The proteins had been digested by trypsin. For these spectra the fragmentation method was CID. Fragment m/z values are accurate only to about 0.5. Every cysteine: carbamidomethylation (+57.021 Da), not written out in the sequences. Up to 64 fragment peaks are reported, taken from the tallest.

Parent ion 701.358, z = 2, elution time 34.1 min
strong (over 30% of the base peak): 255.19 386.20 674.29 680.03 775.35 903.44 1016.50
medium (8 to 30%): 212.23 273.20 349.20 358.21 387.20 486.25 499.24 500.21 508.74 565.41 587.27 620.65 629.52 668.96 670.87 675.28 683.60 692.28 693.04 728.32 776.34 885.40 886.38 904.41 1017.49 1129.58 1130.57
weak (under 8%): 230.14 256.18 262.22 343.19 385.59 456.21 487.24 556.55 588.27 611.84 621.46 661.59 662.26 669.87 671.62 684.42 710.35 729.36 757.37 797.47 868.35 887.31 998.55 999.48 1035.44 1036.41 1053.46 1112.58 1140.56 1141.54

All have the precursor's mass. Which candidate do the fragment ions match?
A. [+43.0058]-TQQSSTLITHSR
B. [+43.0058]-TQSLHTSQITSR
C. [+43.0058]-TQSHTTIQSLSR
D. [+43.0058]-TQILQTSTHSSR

Best fit: D

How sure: 90%
Peak assignments: 262.22 y2; 349.20 y3; 486.25 y4; 587.27 y5; 674.29 y6; 775.35 y7; 903.44 y8; 1016.50 y9; 508.74 y9²⁺; 1129.58 y10; 565.41 y10²⁺; 629.52 y11²⁺; 273.20 b2; 386.20 b3; 499.24 b4; 728.32 b6; 1053.46 b9; 1140.56 b10; 757.37 y7-H2O; 885.40 y8-H2O; 886.38 y8-NH3; 998.55 y9-H2O; 255.19 b2-H2O; 710.35 b6-H2O; 797.47 b7-H2O; 1035.44 b9-H2O; 358.21 a3; 692.28 parent-H2O²⁺; 387.20 b3 iso1; 487.24 y4 iso1; 500.21 b4 iso1; 588.27 y5 iso1; 675.28 y6 iso1; 729.36 b6 iso1; 776.34 y7 iso1; 887.31 y8-NH3 iso1; 904.41 y8 iso1; 1017.49 y9 iso1; 1130.57 y10 iso1; 1141.54 b10 iso1